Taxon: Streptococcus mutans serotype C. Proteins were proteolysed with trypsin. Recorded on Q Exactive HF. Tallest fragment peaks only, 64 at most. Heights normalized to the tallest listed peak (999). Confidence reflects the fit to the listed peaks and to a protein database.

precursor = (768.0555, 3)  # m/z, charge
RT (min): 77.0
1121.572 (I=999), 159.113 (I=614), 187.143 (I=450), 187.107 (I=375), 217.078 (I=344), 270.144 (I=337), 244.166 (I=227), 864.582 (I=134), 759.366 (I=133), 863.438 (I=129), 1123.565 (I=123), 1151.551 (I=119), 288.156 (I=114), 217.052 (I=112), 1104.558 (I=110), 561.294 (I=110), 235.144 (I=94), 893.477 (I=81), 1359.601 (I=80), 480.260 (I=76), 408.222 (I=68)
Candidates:
* SVTIGFDNTFVPMGFKDKNGK (confidence 0.90)
Modified residues: none | Monoisotopic mass: 2301.1464 Da | Precursor mass error: -0.7 ppm | Cleavages seen: 5 of 20 | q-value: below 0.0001 | Species: Streptococcus mutans | Order not fixed by the main ion series: S1-V2, I4-V11, P12-M13, G14-K16, D17-K21
Identified fragments: y5 at 561.294, y8 +GFK at 893.477, y10 +PM at 1121.572, b2 +SV at 187.107, b3 +T at 288.156, y10-NH3 at 1104.558, b3-H2O at 270.144, a2 at 159.113